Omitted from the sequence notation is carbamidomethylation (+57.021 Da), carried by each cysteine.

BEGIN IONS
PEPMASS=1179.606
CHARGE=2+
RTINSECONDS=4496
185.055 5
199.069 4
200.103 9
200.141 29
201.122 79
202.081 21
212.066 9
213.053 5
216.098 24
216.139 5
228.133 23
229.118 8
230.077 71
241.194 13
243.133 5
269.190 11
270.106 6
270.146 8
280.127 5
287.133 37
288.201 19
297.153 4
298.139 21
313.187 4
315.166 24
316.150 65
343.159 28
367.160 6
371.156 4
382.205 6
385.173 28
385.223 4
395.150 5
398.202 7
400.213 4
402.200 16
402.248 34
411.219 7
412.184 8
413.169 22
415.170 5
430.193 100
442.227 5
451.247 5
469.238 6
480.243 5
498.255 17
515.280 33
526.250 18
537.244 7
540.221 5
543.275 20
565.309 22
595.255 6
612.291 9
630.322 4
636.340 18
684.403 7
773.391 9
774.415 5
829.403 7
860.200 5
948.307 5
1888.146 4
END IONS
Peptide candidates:
1) SLDNISQALSELSNLHAYNLR (0.99)
Modifications: none
Calculated mass: 2357.1975 Da
Explained intensity: 78%
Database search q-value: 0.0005
Residues the ladder does not order: S1-L2, S6-A8, L9-L15, L20-R21
Fragment annotation: internal QA = 200.103, internal NI-CO = 200.141, b2 = 201.122, internal SN = 202.081, internal SQ = 216.098, internal NI = 228.133, internal LD = 229.118, internal DN = 230.077, internal EL = 243.133, internal SQA = 287.133, y2 = 288.201, internal NIS-H2O = 297.153, b3-H2O = 298.139, internal QAL = 313.187, internal NIS = 315.166, b3 = 316.150, internal LDN = 343.159, y3-NH3 = 385.223, a4 = 402.200, y3 = 402.248, b4-H2O = 412.184, b4-NH3 = 413.169, b4 = 430.193, a5 = 515.280, b5-NH3 = 526.250, b5 = 543.275, y4 = 565.309, b6-H2O = 612.291, y5 = 636.340, y6 = 773.391, b8 = 829.403

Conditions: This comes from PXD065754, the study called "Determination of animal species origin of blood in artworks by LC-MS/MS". Recorded for this sample: extract: tryptic peptide digest. Protein cleavage by trypsin. MS/MS acquired on timsTOF HT.